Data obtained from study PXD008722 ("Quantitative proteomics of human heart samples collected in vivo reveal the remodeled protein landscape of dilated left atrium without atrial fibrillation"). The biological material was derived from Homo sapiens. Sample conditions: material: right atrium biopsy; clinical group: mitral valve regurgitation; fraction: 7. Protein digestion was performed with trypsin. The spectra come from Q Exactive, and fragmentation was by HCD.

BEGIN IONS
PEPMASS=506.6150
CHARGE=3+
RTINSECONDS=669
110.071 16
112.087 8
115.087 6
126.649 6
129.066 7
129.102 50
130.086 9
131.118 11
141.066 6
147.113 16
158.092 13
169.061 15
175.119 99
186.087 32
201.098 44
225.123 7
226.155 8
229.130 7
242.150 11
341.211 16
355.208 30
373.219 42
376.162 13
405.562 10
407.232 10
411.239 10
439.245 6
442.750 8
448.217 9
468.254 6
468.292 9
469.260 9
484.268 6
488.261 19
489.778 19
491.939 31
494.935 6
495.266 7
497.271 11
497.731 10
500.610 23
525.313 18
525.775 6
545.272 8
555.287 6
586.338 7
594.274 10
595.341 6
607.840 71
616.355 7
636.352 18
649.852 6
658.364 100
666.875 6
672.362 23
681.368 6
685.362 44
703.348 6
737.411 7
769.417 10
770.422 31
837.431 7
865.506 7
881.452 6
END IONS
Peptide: GQTPRPAERGPPVR - confident
Molecular formula: C64H108N24O19; Theoretical neutral mass: 1516.8223 Da; Precursor error: +0.6 ppm; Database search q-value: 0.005; Source protein: Neudesin (NENF, Q9UMX5); Residues: 32-45; Taxon: Homo sapiens; Peptide ends: one end was not made by the enzyme; Order not shown by the fragments: G1-Q2, P4-R5, P6-E8, P11-V13
Matched peaks: 112.087 is immonium R-NH3, 158.092 is a2, 169.061 is b2-NH3, 175.119 is y1, 186.087 is b2, 341.211 is y6^2, 355.208 is TPR internal, 411.239 is y11^3, 468.292 is y4, 488.261 is b9-H2O^2, 489.778 is y9^2, 500.610 is parent-H2O^3, 525.313 is y5, 525.775 is b10^2, 607.840 is y11-NH3^2, 616.355 is y11^2, 658.364 is y12-NH3^2, 666.875 is y12^2, 672.362 is b13^2